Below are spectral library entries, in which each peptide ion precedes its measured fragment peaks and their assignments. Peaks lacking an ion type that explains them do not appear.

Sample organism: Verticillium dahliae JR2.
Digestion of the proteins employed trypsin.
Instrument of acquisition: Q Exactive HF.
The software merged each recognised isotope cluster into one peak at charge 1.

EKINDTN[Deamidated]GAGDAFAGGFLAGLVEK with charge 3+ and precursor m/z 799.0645
191.1184 <7> AF-CO internal,
219.1131 <6> AF internal,
240.1342 <16> b2-H2O,
258.1439 <9> b2,
276.1553 <7> y2,
375.2229 <8> y3,
488.3084 <9> y4,
545.3303 <35> y5,
600.2911 <4> b5,
616.3624 <49> y6,
701.3502 <5> b6,
729.4485 <36> y7,
876.5247 <10> y8,
933.5366 <17> y9,
944.4424 <6> b9,
990.5576 <100> y10,
1061.6028 <43> y11,
1116.4795 <16> b11,
1187.5197 <35> b12
Probability: 0.90

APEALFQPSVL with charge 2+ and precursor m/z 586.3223
84.0450 <29> Imm-E-H2O,
86.0970 <68> Imm-L/I,
101.0715 <21> Imm-Q,
120.0814 <65> Imm-F,
132.1018 <38> y1,
141.1029 <8> a2,
157.0972 <14> PS-CO internal,
159.1127 <10> SV-CO internal,
167.0817 <64> PS-H2O internal,
169.0973 <17> b2,
185.0936 <24> PS internal,
187.1089 <8> SV internal,
201.0868 <6> EA internal,
209.0930 <6> PE-H2O internal,
227.1033 <26> PE internal,
231.1700 <38> y2,
266.1498 <24> PSV-H2O internal,
276.1345 <28> FQ internal,
284.1613 <19> PSV internal,
298.1406 <61> b3,
369.1770 <39> b4,
411.2252 <36> PEAL internal,
415.2567 <30> y4,
454.2688 <29> a5,
482.2610 <74> b5,
558.2917 <14> PEALF internal,
601.3343 <20> a6,
629.3307 <82> b6,
686.3516 <19> PEALFQ internal,
729.3944 <7> a7,
757.3893 <100> b7,
923.4628 <13> b9-H2O
Probability: 0.99

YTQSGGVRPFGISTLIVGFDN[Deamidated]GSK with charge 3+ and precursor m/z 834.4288
234.1457 <7> y2,
237.1240 <23> a2,
247.1071 <11> b2-H2O,
265.1192 <6> b2,
291.1667 <50> y3,
406.1939 <53> y4,
521.2189 <22> y5,
668.2880 <23> y6,
717.3621 <7> b14-H2O 2+,
725.3092 <100> y7,
824.3800 <89> y8,
849.4171 <9> b8,
937.4678 <49> y9,
954.5119 <6> y18 2+,
1110.5651 <7> y22-NH3 2+,
1150.5784 <12> b11,
1263.6549 <7> b12,
2022.0569 <24> y20,
2109.0938 <47> y21,
2338.1865 <12> y23
Probability: 0.99

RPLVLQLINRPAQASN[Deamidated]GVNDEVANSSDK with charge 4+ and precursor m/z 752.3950
230.0780 <7> ND internal,
436.2043 <13> y4,
466.3136 <9> b4,
550.2480 <20> y5,
602.3839 <9> b10 2+,
621.2847 <67> y6,
707.4581 <16> b6,
720.3522 <43> y7,
820.5290 <14> b7,
831.3859 <9> y8-H2O,
849.3948 <20> y8,
964.4182 <15> y9,
965.0585 <19> b18 2+,
1022.0707 <9> b19 2+,
1078.4613 <27> y10,
1144.1290 <7> b21 2+,
1499.9215 <29> b13,
1570.9557 <34> b14,
1629.9865 <8> a15,
1657.9940 <31> b15,
1773.0164 <50> b16,
1812.0087 <13> b17-H2O,
1830.0344 <100> b17,
2158.1680 <11> b20,
2269.1731 <9> b21-H2O
Probability: 0.95